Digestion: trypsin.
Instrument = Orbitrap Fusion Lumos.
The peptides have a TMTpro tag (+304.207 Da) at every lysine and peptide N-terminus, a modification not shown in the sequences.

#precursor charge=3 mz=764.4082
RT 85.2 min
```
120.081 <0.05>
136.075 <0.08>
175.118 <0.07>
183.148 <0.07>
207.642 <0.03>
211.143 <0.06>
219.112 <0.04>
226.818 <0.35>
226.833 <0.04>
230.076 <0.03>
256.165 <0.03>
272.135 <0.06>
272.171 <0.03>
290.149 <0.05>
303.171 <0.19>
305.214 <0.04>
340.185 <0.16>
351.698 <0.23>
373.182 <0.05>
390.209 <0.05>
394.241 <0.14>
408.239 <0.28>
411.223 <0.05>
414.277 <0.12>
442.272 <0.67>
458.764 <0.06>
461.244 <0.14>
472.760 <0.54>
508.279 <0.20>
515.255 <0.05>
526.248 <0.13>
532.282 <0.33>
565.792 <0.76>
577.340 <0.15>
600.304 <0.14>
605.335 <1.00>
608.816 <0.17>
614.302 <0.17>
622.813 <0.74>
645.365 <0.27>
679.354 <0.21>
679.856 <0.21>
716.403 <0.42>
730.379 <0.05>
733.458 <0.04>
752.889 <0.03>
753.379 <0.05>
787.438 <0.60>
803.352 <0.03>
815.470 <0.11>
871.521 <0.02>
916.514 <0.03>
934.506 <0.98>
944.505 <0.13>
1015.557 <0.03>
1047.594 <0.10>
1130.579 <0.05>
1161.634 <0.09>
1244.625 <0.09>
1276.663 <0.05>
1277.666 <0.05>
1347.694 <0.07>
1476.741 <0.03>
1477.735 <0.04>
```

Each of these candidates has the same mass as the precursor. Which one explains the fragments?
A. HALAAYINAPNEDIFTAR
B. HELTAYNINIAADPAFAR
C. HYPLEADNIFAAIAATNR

Answer: C
Tally of matched b and y ions: 2 for A, 2 for B and 29 for C.

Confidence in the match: firm
Fragment ions:
120.081,immonium F
136.075,immonium Y
175.118,y_1
183.148,internal PL-CO
211.143,internal PL
219.112,internal FA
230.076,internal DN
256.165,internal AAI
272.135,y_2-NH3
290.149,internal FAA
303.171,b_2++
305.214,intact tag
340.185,internal PLE
351.698,b_3++
373.182,y_3-NH3
390.209,y_3
408.239,b_4++
411.223,internal PLEA
414.277,a_1
442.272,b_1
461.244,y_4
472.760,b_5++
508.279,b_6++
515.255,y_5-NH3
526.248,internal PLEAD
532.282,y_5
565.792,b_7++
577.340,a_2
605.335,b_2
614.302,b_8-NH3++
622.813,b_8++
645.365,y_6
679.354,b_9++
679.856,b_9++ iso1
716.403,y_7
752.889,b_10++
787.438,y_8
815.470,b_4
916.514,a_5
934.506,y_9
944.505,b_5
1015.557,b_6
1047.594,y_10
1130.579,b_7
1161.634,y_11
1244.625,b_8
1276.663,y_12
1277.666,y_12 iso1
1347.694,y_13
1476.741,y_14
1477.735,y_14 iso1